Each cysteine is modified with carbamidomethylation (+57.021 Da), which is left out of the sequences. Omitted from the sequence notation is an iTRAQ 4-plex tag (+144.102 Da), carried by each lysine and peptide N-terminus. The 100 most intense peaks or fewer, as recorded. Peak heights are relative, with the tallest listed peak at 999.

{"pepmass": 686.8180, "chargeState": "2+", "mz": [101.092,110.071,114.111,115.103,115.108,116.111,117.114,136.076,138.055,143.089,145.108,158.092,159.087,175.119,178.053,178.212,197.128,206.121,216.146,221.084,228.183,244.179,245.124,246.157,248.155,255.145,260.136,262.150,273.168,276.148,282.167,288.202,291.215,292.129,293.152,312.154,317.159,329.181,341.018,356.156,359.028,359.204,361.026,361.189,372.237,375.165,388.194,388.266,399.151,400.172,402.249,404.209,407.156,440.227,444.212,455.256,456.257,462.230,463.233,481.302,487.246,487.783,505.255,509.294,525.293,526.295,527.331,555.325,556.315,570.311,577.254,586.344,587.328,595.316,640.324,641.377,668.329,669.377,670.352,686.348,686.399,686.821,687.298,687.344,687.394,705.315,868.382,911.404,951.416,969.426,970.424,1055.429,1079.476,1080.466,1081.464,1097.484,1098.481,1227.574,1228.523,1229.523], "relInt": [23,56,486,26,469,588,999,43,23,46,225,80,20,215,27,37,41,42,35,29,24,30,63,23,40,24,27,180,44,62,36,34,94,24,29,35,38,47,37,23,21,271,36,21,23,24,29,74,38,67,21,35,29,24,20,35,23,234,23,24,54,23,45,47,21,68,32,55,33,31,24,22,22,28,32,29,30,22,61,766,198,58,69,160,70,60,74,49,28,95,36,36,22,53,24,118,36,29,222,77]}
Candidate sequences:
1. MQTYQDAESR 99%
Mods: only the fixed ones
Formula: C53[13C]3H89N16[15N]O21S
Calculated monoisotopic mass: 1371.6211 Da
Error: +0.3 ppm
Bond coverage: 8 of 9
Protein match: 5'-nucleotidase domain containing 2 (Nt5dc2, A0A2I3BR81)
Taxon: Mus musculus
Precursor neutral mass: 1371.621 Da
Order not shown by the fragments: A7-E8
Peak annotations:
m/z 114.111: reporter
m/z 115.103: reporter
m/z 115.108: reporter
m/z 116.111: reporter
m/z 117.114: reporter
m/z 136.076: immonium Y
m/z 145.108: cleaved tag
m/z 158.092: y1-17
m/z 175.119: y1
m/z 245.124: y2-17
m/z 248.155: a1
m/z 262.150: y2
m/z 276.148: b1
m/z 404.209: b2
m/z 407.156: int. YQD
m/z 462.230: y4
m/z 463.233: y4 iso1
m/z 487.246: b3-18
m/z 505.255: b3
m/z 577.254: y5
m/z 686.821: parent^2+
m/z 705.315: y6
m/z 868.382: y7
m/z 911.404: b6
m/z 951.416: y8-18
m/z 969.426: y8
m/z 970.424: y8 iso1
m/z 1079.476: y9-18
m/z 1080.466: y9-17
m/z 1081.464: y9-17 iso1
m/z 1097.484: y9
m/z 1098.481: y9 iso1

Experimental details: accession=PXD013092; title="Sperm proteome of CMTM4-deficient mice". The sample is from Mus musculus. Recorded for this sample: material: sperm; itraq mix: Cmtm4 knockout and wild type. Enzyme: trypsin. MS used: Q Exactive.